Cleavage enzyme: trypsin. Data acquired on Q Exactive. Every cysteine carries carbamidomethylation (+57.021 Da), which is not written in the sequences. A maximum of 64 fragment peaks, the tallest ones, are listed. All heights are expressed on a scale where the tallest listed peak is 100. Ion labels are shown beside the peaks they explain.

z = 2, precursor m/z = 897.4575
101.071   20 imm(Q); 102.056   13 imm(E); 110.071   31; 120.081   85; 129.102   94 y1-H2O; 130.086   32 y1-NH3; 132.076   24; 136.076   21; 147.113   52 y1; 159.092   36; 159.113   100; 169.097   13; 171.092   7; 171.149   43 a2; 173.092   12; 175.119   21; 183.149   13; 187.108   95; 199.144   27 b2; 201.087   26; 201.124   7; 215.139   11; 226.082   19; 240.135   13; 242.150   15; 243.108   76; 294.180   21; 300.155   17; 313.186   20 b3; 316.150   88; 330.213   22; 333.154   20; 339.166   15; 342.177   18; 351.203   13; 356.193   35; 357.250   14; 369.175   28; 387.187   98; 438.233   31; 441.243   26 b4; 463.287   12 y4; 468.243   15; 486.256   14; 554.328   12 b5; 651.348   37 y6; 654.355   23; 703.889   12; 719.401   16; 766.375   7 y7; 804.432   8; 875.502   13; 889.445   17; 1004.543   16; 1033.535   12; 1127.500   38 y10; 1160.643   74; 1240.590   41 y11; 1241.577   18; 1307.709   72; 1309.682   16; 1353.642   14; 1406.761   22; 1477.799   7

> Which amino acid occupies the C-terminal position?
It is lysine (K).

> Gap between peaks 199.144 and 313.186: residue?
Delta = 114.042; match: asparagine (N) (residue mass 114.043).

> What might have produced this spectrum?
VVNQLLTEMDGMTSKK
How sure: very high
Next best: nothing close

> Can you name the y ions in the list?
y1, y4, y6, y7, y10 and y11.

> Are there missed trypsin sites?
1 found, after K15.